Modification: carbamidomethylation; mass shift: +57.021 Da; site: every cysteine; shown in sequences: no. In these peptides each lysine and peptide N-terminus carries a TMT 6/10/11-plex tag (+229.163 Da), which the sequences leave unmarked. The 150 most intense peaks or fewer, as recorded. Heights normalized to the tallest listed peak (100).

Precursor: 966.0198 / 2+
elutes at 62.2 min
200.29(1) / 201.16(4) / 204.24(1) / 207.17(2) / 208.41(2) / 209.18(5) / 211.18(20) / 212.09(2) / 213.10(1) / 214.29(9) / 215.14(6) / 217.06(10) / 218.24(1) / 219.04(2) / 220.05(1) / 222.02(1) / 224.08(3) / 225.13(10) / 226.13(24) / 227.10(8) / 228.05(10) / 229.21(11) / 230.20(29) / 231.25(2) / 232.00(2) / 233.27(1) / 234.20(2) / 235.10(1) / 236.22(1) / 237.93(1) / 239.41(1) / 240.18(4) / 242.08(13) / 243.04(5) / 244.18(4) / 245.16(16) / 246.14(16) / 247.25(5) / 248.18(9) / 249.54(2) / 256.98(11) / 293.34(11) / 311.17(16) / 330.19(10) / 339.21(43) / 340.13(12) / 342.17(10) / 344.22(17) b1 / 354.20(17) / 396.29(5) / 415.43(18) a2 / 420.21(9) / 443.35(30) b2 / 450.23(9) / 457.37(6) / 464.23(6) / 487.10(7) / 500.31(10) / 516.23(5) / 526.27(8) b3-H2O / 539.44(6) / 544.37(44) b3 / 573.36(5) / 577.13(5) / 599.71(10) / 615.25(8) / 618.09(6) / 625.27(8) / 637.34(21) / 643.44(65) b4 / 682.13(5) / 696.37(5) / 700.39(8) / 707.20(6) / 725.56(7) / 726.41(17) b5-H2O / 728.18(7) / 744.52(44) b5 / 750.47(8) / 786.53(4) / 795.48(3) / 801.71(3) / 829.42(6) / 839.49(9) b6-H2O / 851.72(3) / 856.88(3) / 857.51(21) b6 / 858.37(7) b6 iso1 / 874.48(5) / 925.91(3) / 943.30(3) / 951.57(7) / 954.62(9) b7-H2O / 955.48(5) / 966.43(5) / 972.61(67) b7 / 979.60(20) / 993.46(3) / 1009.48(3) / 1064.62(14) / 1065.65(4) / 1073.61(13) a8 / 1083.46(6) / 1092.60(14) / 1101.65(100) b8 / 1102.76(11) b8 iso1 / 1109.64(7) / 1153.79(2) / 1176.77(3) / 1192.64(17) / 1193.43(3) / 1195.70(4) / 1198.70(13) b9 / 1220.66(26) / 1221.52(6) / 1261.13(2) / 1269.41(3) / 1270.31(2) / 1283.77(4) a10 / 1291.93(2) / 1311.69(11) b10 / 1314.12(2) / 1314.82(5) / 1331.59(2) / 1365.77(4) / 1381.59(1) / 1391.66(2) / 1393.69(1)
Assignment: NVTVTLDEPIQISWS
Estimated confidence: 0.99
Modified residues: only the fixed ones
Share of listed intensity explained: 40%
Cleavages seen: 10 of 14

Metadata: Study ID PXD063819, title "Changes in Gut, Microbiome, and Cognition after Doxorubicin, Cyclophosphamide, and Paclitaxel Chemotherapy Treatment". The biological material was derived from Mus musculus. Mice were treated with chemotherapy (doxorubicin, cyclophosphamide and paclitaxel) to relate intestinal inflammation, gut microbiome changes and cognitive changes. Proteins were quantified in one TMT multiplex combining treated and control samples, split into basic-pH super-fractions. The proteins had been digested by trypsin. Acquired on Orbitrap Eclipse. Low-resolution MS/MS; allow 0.5 m/z on fragment masses.